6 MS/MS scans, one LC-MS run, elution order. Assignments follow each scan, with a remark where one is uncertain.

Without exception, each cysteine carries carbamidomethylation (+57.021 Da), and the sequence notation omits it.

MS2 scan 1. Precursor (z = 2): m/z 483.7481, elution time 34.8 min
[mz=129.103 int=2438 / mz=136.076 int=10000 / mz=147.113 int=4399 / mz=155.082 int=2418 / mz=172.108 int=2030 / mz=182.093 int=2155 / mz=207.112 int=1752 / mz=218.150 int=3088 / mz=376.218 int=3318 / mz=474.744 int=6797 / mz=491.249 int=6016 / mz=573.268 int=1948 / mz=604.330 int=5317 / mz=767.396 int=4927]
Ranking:
- QAYLDSAAK (prob. 99%)
Error: -0.2 ppm | Matched intensity: 93% | Stretches of unproven order: Q1-A2, S6-A7
Peak identities:
129.103	y1-H2O
136.076	immonium Y
147.113	y1
172.108	a2
182.093	b2-H2O
218.150	y2
376.218	y4
474.744	parent-H2O²⁺
491.249	y5
573.268	b5-H2O
604.330	y6
767.396	y7

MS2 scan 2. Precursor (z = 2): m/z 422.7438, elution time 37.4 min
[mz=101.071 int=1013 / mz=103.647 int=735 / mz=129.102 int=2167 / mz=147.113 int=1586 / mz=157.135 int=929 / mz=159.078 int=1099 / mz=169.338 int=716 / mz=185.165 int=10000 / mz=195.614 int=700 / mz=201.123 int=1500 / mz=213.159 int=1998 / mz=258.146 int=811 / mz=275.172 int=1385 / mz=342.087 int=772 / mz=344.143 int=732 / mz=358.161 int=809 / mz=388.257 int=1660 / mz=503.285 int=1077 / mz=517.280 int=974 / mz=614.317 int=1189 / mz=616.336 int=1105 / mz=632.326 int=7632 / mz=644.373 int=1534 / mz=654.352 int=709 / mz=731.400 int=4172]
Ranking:
- LVEDLQK (prob. 98%)
Error: +3.4 ppm | Matched intensity: 77% | Stretches of unproven order: none
Peak identities:
101.071	immonium Q
129.102	y1-H2O
147.113	y1
185.165	a2
213.159	b2
258.146	y2-NH3
275.172	y2
344.143	internal-VED
358.161	internal-EDL
388.257	y3
503.285	y4
614.317	y5-H2O
632.326	y5
731.400	y6

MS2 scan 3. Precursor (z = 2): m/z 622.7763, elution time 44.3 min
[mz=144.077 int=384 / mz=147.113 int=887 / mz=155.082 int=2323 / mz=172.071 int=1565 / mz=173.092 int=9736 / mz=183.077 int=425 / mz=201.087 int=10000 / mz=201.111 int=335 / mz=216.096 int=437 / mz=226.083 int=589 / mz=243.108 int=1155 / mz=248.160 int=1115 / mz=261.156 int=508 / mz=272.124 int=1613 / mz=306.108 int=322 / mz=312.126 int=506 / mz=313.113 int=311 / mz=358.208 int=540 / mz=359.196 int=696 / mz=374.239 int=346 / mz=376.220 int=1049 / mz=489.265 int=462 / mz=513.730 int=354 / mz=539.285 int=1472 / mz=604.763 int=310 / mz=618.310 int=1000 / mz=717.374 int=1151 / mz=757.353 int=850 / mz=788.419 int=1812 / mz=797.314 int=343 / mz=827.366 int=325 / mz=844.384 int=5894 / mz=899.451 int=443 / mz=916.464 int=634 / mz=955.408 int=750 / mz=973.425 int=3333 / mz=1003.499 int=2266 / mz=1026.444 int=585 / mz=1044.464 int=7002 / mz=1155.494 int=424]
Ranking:
- EAAECSREHR (prob. 50%)
Peak identities:
173.092	a2
183.077	b2-H2O
201.087	b2
272.124	b3
513.730	y8-H2O²⁺
844.384	y6
955.408	y7-H2O
973.425	y7
1026.444	y8-H2O
1044.464	y8

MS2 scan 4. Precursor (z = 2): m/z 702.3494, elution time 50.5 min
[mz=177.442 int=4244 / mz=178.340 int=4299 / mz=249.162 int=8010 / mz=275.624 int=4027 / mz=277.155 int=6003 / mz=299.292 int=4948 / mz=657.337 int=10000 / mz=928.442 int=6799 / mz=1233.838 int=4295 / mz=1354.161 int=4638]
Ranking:
- YIAQGVDPEANAR (prob. 85%)
Error: +0.1 ppm | Matched intensity: 54% | Stretches of unproven order: Y1-I2, A3-Q4, G5-D7, P8-R13
Peak identities:
249.162	a2
277.155	b2
657.337	y6
928.442	y9

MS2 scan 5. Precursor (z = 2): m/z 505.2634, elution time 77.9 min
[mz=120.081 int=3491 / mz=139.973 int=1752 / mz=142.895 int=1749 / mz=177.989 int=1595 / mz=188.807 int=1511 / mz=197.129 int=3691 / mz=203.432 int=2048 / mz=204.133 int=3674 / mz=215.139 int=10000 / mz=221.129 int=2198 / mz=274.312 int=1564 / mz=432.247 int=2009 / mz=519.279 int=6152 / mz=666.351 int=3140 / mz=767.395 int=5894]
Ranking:
- EITFSLDGK (prob. 95%)
Error: -0.5 ppm | Matched intensity: 68% | Stretches of unproven order: E1-I2, L6-D7, G8-K9
Peak identities:
120.081	immonium F
204.133	y2
215.139	a2
432.247	y4
519.279	y5
666.351	y6
767.395	y7

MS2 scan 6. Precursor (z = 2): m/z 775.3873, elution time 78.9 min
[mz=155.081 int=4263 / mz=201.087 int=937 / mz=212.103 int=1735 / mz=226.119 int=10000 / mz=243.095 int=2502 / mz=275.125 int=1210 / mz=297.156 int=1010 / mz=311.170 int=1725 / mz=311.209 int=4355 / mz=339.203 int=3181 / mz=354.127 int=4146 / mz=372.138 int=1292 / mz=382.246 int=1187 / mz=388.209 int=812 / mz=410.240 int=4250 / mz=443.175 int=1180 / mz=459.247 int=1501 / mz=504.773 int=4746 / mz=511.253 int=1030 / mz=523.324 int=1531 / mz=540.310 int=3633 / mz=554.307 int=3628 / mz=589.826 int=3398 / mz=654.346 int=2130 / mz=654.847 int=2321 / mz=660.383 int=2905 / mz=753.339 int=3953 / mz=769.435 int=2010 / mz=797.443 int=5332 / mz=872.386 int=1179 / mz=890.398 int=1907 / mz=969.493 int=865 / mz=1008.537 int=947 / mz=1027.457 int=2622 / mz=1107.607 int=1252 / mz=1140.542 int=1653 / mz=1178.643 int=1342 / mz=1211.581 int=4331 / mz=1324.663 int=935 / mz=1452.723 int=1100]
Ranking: no reliable match

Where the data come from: The study covers Ramazzottius varieornatus and Hypsibius exemplaris. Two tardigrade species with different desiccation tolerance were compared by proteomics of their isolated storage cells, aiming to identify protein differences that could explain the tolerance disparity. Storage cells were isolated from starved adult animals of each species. Conditions of this sample: material: storage cells; treatment: starved 48 h. Proteolysis: trypsin. MS/MS on Orbitrap Exploris 480, fragmentation by HCD.